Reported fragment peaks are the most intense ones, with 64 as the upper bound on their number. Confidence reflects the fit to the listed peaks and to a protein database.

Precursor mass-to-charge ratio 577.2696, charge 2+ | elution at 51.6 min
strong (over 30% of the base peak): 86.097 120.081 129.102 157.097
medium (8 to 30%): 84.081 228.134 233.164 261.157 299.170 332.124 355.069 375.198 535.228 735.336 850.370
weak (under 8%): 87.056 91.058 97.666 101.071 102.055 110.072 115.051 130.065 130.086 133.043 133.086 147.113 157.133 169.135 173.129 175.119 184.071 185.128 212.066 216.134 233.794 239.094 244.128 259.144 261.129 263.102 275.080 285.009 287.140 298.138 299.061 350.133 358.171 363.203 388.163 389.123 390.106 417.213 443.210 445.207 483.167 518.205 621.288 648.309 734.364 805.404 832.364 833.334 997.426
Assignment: [Carbamyl]-LFDSIC[Carbamidomethyl]NNK
Certainty: 0.99
Modified residues: carbamylation on the N-terminus and carbamidomethylation on C6 | Explained intensity: 72% | Order not fixed by the main ion series: none
Peaks accounted for: 147.11 (y1), 261.16 (y2), 375.20 (y3), 535.23 (y4), 648.31 (y5), 735.34 (y6), 850.37 (y7), 157.10 (b1), 130.09 (y1-NH3), 244.13 (y2-NH3), 358.17 (y3-NH3), 518.21 (y4-NH3), 832.36 (y7-H2O), 129.10 (a1), 263.10 (int. FD), 275.08 (int. C[Carbamidomethyl]N), 332.12 (int. FDS-H2O), 350.13 (int. FDS), 388.16 (int. IC[Carbamidomethyl]N), 389.12 (int. C[Carbamidomethyl]NN), 84.08 (immonium K-NH3), 86.10 (immonium L/I), 87.06 (immonium N), 120.08 (immonium F), 133.04 (immonium C(cam))

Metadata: Sample organism: Homo sapiens. Conditions of this sample: material: lung tissue; clinical group: lung squamous cell carcinoma tumor; method: label-free LC-MS/MS, Q Exactive, basic reversed-phase fractionation; fraction: bRPLC fraction 11. Proteolysis was carried out with trypsin. MS/MS fragmentation: HCD.